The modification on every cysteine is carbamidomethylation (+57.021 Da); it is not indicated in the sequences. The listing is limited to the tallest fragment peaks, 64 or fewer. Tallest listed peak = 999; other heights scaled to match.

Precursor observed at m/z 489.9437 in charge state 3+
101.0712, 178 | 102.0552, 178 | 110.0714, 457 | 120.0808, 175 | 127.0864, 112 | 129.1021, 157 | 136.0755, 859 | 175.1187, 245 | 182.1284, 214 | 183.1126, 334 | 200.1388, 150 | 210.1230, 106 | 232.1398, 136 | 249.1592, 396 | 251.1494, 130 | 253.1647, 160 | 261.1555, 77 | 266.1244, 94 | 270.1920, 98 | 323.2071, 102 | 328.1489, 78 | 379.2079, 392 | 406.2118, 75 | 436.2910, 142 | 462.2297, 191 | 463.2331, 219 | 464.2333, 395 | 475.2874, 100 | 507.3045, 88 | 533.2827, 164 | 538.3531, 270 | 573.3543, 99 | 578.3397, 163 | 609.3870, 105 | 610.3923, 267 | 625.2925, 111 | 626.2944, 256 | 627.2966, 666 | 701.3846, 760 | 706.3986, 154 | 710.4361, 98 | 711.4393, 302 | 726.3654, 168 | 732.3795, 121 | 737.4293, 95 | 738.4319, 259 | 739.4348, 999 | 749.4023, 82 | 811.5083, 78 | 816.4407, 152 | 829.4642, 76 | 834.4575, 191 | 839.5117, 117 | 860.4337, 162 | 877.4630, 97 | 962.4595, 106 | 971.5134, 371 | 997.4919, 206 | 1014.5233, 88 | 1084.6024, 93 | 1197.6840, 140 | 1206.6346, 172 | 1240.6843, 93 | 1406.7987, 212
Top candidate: unassigned
Precursor neutral mass: 1466.809 Da

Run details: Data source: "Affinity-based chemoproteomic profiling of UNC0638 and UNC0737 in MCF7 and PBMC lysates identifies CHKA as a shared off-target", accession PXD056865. In terms of species, the sample is from Homo sapiens. Sample details: strain: peripheral blood mononuclear cells; material: whole cell lysate; extract: affinity pull-down on immobilised UNC0965 (biotinylated UNC0638). Proteins were proteolysed with trypsin. The mass spectrometer was Q Exactive. Multiply charged fragments may be listed at their singly charged m/z, since the data were charge-deconvoluted.